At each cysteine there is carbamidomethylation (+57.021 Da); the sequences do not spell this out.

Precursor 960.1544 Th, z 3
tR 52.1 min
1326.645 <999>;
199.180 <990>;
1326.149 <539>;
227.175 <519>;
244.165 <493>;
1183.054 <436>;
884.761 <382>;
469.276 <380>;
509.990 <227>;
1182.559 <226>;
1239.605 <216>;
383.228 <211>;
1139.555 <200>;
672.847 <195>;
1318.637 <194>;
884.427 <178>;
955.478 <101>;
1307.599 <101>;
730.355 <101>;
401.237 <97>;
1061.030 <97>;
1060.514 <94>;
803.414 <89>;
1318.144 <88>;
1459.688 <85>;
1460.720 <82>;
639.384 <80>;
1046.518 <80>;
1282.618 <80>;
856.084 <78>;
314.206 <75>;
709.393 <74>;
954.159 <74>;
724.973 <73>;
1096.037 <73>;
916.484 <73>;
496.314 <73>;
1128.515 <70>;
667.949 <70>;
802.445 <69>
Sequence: IISSLSSAFHVFEDGNKENYGLPQPK at M+1
Certainty: uncertain, 50%
Lower-ranked matches: IISSLSSAFHVFEDGNKEN(deam)YGLPQPK [outside chance, 25%]; IISSLSSAFHVFEDGN(deam)KENYGLPQPK [outside chance, 15%]
Protein's organism: Homo sapiens
Neutral mass: 2877.441 Da (M+1 peak)
Annotated peaks, taking the likeliest candidate: y2 (244.17), y4 (469.28), y6 (639.38), y7 (802.45), y8 (916.48), y12²⁺ (672.85), y13²⁺ (730.36), y21²⁺ (1182.56), y23²⁺ (1282.62), y24²⁺ (1326.15), y24³⁺ (884.43), b2 (227.18), b3 (314.21), b4 (401.24), b4-H2O (383.23), b5-H2O (496.31), a2 (199.18), y24³⁺ 13C (884.76), y21²⁺ 13C (1183.05), y24²⁺ 13C (1326.65)

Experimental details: The material is from Homo sapiens. Proteolytic enzyme: trypsin. Frag. method: HCD.